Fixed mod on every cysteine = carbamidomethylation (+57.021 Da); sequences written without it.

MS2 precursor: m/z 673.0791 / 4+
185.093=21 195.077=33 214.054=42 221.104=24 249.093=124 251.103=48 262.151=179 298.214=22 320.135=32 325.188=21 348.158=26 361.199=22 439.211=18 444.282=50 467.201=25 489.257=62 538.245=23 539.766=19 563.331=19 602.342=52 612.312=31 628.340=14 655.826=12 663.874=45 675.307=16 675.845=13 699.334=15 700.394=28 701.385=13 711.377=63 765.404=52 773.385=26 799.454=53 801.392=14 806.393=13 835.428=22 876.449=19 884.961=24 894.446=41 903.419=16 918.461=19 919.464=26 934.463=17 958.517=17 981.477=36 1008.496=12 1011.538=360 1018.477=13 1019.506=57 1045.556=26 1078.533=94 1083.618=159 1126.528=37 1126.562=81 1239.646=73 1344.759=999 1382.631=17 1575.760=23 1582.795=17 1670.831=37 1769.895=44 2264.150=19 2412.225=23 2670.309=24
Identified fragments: y2 (361.20), y3 (489.26), y4 (602.34), y5 (765.40), y6 (894.45), y7 (981.48), y8 (1078.53), y8++ (539.77), b3 (320.14), b4 (467.20), b5 (538.25), b6 (675.31), b8 (903.42), b12 (1382.63), b14++ (806.39), y6-H2O (876.45), y6-NH3++ (439.21), y14-NH3 (1769.90), a2 (221.10)
Interpretation: [Gln->pyro-Glu]-QHAFAHIDNHLDKTPSEYIQWR
Confidence in the match: almost certain
Molecular formula: C122H173N35O35
Calculated mass: 2688.2833 Da
Matched intensity: 17%
Neutral mass: 2688.287 Da

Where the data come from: Source organism: Sordaria macrospora. Sample details: material: mycelium; medium: biomalt maize medium (BMM), liquid; time: 3 days growth; extract: anti-TagRFP-T pulldown, in-gel tryptic digest. Peptides were produced with trypsin as the protease. Mass spectrometer used: Q Exactive HF. Charge deconvolution was applied to those fragments whose charge was readable.